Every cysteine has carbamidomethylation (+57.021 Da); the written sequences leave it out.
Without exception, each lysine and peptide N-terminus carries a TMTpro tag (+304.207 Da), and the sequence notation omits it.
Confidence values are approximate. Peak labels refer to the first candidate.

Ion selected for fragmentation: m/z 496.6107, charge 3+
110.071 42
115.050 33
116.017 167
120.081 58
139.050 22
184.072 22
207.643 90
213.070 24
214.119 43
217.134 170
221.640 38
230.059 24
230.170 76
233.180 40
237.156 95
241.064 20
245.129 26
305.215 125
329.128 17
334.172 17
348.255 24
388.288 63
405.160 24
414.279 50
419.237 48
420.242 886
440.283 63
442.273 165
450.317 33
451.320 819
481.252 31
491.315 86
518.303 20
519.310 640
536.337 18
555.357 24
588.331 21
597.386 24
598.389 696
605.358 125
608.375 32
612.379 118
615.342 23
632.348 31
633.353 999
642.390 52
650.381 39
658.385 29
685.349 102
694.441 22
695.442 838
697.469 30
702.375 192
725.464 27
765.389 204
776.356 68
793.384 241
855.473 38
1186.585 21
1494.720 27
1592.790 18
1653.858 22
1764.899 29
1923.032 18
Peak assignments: 451.32: y1 +K; 598.39: y2 +F; 695.44: y3 +P; 855.47: y4 +C; 420.24: b1 +D; 519.31: b2 +V; 633.35: b3 +N; 793.38: b4 +C; 615.34: b3-H2O; 776.36: b4-NH3; 491.32: a2; 605.36: a3; 765.39: a4; 214.12: VN internal; 217.13: PF-CO internal; 245.13: PF internal; 405.16: CPF internal; 120.08: imm. F; 305.22: cleaved tag
First choice: DVNCPFK
Probability correct: 99%
Modifications: only the fixed ones; Calculated mass: 1486.8099 Da; Mass error: +0.2 ppm; Intensity explained: 74%; Precursor neutral mass: 1486.810 Da; Stretches of unproven order: none

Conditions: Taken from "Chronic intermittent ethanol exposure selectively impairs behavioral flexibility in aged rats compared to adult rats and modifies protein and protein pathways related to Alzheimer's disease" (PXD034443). organism=Rattus norvegicus. The sample: material: hippocampus; time: young adult (8 weeks old at start); tmt mix: ethanol gavage and water gavage rats; fraction: 4. The protease used was trypsin. Spectrometer: Q Exactive HF.